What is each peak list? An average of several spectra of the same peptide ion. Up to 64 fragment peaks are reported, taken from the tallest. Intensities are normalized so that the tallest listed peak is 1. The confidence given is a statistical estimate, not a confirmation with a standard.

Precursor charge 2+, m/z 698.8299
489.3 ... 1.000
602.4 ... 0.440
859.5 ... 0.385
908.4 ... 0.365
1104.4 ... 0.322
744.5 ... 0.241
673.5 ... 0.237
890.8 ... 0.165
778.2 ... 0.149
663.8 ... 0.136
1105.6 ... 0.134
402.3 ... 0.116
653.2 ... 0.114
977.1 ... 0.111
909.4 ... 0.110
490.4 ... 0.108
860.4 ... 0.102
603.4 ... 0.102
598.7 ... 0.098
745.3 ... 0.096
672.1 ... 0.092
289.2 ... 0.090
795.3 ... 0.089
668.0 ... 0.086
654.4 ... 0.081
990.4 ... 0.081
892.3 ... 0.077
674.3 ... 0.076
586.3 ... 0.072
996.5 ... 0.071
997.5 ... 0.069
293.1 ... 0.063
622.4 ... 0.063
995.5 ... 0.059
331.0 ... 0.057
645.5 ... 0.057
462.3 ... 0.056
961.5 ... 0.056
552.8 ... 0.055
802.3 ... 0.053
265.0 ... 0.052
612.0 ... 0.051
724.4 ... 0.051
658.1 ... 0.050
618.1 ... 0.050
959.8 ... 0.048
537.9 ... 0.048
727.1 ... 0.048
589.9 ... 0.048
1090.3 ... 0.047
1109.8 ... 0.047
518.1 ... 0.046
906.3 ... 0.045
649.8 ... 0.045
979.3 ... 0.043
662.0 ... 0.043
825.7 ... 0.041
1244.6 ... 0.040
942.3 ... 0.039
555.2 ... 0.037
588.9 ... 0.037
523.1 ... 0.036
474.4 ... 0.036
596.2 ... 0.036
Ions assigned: 289.2 is y2, 402.3 is y3, 489.3 is y4, 602.4 is y5, 673.5 is y6, 744.5 is y7, 859.5 is y8, 990.4 is y9, 1104.4 is y10, 552.8 is y10(2+), 293.1 is b2, 653.2 is b5, 724.4 is b6, 795.3 is b7, 908.4 is b8, 995.5 is b9, 490.4 is y4+i, 603.4 is y5+i, 860.4 is y8+i, 909.4 is b8+i, 1105.6 is y10+i
Top candidate: YENMDAALSINR
Assignment confidence: high, 99%
Modified residues: none
Cleavages seen: 9 of 11
Residues whose order the peaks leave open: Y1-E2, N11-R12

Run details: The sample material stems from Schizosaccharomyces pombe. The spectra were recorded with CID fragmentation. Fragment m/z values are accurate only to about 0.5.